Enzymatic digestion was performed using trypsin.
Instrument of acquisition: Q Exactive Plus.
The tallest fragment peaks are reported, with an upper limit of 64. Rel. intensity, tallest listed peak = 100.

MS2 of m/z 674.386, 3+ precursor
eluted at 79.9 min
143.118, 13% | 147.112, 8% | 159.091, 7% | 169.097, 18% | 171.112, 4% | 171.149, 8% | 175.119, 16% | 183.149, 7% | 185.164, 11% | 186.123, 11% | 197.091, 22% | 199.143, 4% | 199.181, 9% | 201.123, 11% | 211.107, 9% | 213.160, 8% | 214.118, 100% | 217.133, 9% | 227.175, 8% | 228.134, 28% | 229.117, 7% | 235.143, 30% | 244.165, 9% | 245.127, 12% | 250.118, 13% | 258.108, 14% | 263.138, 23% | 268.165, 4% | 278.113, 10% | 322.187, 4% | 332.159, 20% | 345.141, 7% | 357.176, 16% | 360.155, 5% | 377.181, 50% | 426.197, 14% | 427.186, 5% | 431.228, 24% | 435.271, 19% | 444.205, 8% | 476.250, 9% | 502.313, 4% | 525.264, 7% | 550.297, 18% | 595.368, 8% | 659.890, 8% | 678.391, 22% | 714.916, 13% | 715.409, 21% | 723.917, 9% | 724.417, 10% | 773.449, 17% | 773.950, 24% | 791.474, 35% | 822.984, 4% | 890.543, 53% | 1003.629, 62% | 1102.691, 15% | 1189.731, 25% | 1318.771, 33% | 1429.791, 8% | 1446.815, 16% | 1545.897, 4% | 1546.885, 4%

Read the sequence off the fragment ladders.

With a charge of 3+, the precursor at m/z 674.386 amounts to 2020.136 Da as a neutral molecule.

The y-ion series, read from the C-terminus, with a start of 19.018 (water plus a proton):
y1 175.119: +156.101 = R
y2 322.187: +147.068 = F
y3 435.271: +113.084 = L/I
y4 550.297: +115.026 = D
y5 678.391: +128.094 = K
y6 791.474: +113.083 = L/I
y7 890.543: +99.069 = V
y8 1003.629: +113.086 = L/I
y9 1102.691: +99.062 = V
y10 1189.731: +87.040 = S
y11 1318.771: +129.040 = E
y12 1446.815: +128.044 = Q
y13 1545.897: +99.082 = V
MH+ exceeds the last y ion by 475.25, corresponding to unidentified residues

b ladder, read from the N-terminal end, beginning with a proton (1.007):
b2 214.118: +213.111 = tentatively G + R, or N + V, order unknown
b3 377.181: +163.063 = Y
b4 476.250: +99.069 = V

Combined: [gap 213.111]YVVQESVLVLKDLFR. These steps give only the mass of each gap. L is written for L/I.

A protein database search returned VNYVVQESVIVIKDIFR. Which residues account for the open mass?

VN weighs 213.111, for the gap of 213.111.
Peptide mass: 2020.136 Da (calculated).

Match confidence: 0.99
Fragment matches:
171.149: internal VV-CO
175.119: y_1
185.164: internal VI-CO
186.123: a_2
197.091: b_2-NH3
199.143: internal VV
201.123: internal DI-CO
213.160: internal VI
214.118: b_2
228.134: internal VQ
229.117: internal DI
235.143: internal YV-CO
250.118: internal NY-CO
258.108: internal QE
263.138: internal YV
278.113: internal NY
322.187: y_2
345.141: internal QES
357.176: internal VQE
360.155: b_3-NH3
377.181: b_3
435.271: y_3
444.205: internal VQES
476.250: b_4
502.313: y_8++
550.297: y_4
595.368: y_10++
659.890: y_11++
678.391: y_5
714.916: y_12-H2O++
715.409: y_12-NH3++
723.917: y_12++
724.417: y_12++ M+1
773.449: y_13++
773.950: y_13++ M+1
791.474: y_6
822.984: y_14++
890.543: y_7
1003.629: y_8
1102.691: y_9
1189.731: y_10
1318.771: y_11
1429.791: y_12-NH3
1446.815: y_12
1545.897: y_13